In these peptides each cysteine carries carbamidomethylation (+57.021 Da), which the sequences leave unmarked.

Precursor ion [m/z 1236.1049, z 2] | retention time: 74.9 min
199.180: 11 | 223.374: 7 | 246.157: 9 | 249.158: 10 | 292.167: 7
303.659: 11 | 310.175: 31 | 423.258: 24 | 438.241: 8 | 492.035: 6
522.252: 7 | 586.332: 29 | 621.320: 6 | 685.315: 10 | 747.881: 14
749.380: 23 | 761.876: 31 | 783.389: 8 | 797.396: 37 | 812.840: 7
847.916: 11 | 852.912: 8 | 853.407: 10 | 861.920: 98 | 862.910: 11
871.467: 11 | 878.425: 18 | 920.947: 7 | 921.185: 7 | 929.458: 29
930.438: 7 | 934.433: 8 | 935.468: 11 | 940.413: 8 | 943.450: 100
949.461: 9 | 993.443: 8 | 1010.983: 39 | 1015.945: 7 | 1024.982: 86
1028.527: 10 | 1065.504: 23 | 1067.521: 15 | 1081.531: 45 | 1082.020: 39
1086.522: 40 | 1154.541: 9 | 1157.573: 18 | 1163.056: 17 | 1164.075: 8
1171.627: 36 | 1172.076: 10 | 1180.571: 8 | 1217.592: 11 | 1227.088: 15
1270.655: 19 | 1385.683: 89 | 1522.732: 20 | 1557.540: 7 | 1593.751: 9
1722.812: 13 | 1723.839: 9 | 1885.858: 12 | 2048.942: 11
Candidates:
  LIDNISSREEIDHAEYYLYK (confidence 99%)
Modifications: none
Formula: C111H167N27O37
Monoisotopic mass: 2470.2016 Da
Backbone bonds with an ion: 12 of 19
From protein: Small ribosomal subunit protein mS27 (MRPS27, Q92552)
Peak labels:
199.180,a2
310.175,y2
423.258,y3
438.241,b4-H2O
586.332,y4
749.380,y5
761.876,b13++
797.396,b14++
852.912,b15-H2O++
853.407,b15-NH3++
861.920,b15++
878.425,y6
934.433,b16-H2O++
943.450,b16++
949.461,y7
1024.982,b17++
1028.527,b9
1065.504,y17++
1081.531,b18++
1086.522,y8
1154.541,b19-NH3++
1157.573,b10
1163.056,b19++
1227.088,precursor-H2O++
1270.655,b11
1385.683,b12
1522.732,b13
1722.812,b15
1885.858,b16
2048.942,b17

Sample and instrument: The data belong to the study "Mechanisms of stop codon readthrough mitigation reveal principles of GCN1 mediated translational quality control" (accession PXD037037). Species listed for the study: Caenorhabditis elegans and Homo sapiens. Peptides were produced with trypsin as the protease. Fragment spectra were generated by HCD and measured on Q Exactive HF.